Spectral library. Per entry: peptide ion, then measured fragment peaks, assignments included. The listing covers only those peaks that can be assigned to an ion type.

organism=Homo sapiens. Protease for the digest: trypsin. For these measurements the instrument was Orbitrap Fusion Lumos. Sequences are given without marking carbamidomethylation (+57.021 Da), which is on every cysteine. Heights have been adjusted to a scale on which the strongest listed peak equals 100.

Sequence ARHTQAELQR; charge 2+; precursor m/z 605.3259
1035.529 (30%) <b9>
982.506 (67%) <y8>
907.477 (13%) <b8>
845.449 (14%) <y7>
794.389 (54%) <b7>
616.342 (9%) <y5>
596.813 (100%) <precursor-NH3 2+>
596.320 (28%) <precursor-H2O 2+>
518.270 (9%) <b9 2+>
491.756 (31%) <y8 2+>
416.261 (45%) <y3>
228.145 (28%) <b2>
211.119 (45%) <b2-NH3>
175.119 (74%) <y1>
110.071 (59%) <Imm-H>
Estimated confidence: confident, 99%

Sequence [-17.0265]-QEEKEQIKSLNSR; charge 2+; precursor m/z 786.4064
1074.589 (55%) <y9>
1057.570 (8%) <y9-NH3>
1056.582 (4%) <y9-H2O>
996.498 (19%) <b8>
945.548 (62%) <y8>
928.517 (16%) <y8-NH3>
868.405 (35%) <b7>
840.412 (14%) <a7>
817.488 (56%) <y7>
777.896 (90%) <precursor-NH3 2+>
777.401 (37%) <precursor-H2O 2+>
755.321 (23%) <b6>
737.304 (11%) <b6-H2O>
704.405 (100%) <y6>
666.368 (21%) <y11 2+>
627.262 (43%) <b5>
609.251 (32%) <b5-H2O>
601.847 (34%) <y10 2+>
593.335 (3%) <y10-NH3 2+>
576.310 (88%) <y5>
537.797 (11%) <y9 2+>
528.791 (3%) <y9-H2O 2+>
498.215 (35%) <b4>
489.278 (16%) <y4>
480.207 (8%) <b4-H2O>
376.195 (15%) <y3>
359.169 (3%) <y3-NH3>
262.150 (9%) <y2>
258.145 (5%) <int. EK>
240.134 (24%) <int. EK-H2O>
175.119 (39%) <y1>
112.087 (5%) <Imm-R-NH3>
Estimated confidence: confident, 99%